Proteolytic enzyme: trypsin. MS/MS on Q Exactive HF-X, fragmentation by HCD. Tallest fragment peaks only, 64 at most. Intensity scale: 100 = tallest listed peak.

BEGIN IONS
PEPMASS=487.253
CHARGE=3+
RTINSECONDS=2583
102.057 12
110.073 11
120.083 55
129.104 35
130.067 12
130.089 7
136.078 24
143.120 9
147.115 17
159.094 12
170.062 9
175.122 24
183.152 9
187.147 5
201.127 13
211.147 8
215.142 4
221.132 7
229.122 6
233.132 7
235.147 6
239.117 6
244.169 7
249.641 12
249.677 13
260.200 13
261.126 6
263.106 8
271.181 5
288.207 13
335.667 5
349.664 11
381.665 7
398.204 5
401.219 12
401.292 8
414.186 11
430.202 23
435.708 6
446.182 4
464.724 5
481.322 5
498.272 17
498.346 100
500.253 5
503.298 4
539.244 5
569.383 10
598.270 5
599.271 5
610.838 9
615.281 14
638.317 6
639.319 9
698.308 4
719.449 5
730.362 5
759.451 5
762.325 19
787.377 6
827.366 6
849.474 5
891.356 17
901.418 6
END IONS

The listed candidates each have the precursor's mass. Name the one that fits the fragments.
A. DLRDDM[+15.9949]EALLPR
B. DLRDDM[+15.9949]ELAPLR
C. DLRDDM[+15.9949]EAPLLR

DLRDDM[+15.9949]EAPLLR, listed as C.

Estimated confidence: 99%
Peak assignments:
ion	m/z
Imm-E	102.057
y1	175.122
a2	201.127
b2	229.122
y4++	249.677
y2-NH3	271.181
y2	288.207
b6++	381.665
y3	401.292
b7++	446.182
y4-NH3	481.322
y4	498.346
b4	500.253
y5	569.383
b5	615.281
b6	762.325
b7-CH4SO	827.366
b7	891.356